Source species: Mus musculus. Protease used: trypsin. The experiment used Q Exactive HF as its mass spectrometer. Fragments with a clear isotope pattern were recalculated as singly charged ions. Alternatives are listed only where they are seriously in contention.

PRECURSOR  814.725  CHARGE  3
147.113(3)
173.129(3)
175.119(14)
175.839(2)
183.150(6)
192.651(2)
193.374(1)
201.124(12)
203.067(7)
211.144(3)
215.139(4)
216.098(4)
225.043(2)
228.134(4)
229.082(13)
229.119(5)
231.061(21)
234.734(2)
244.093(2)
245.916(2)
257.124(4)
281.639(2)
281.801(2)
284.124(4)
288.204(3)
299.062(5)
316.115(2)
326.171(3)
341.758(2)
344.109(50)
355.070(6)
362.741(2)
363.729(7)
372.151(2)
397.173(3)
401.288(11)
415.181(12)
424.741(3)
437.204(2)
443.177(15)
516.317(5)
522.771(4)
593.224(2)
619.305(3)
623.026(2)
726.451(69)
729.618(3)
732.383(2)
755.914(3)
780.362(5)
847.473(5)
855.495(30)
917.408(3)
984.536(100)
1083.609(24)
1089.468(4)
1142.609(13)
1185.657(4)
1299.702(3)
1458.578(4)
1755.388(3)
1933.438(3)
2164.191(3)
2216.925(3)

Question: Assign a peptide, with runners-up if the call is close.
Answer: [+42.0106]-ADDVDQQQTTNTVEEPLDLIR - very high, 99%

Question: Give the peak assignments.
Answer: internal TV-CO (173.129), y1 (175.119), internal PL-CO (183.150), internal TV (201.124), internal DD-CO (203.067), internal PL (211.144), internal TN (216.098), b2 (229.082), internal VE (229.119), internal DD (231.061), internal DQ (244.093), internal QQ (257.124), y2 (288.204), a3 (316.115), internal PLD (326.171), b3 (344.109), y6++ (363.729), internal DQQ (372.151), y3 (401.288), a4 (415.181), b4 (443.177), y4 (516.317), y6 (726.451), y7 (855.495), y8 (984.536), y9 (1083.609)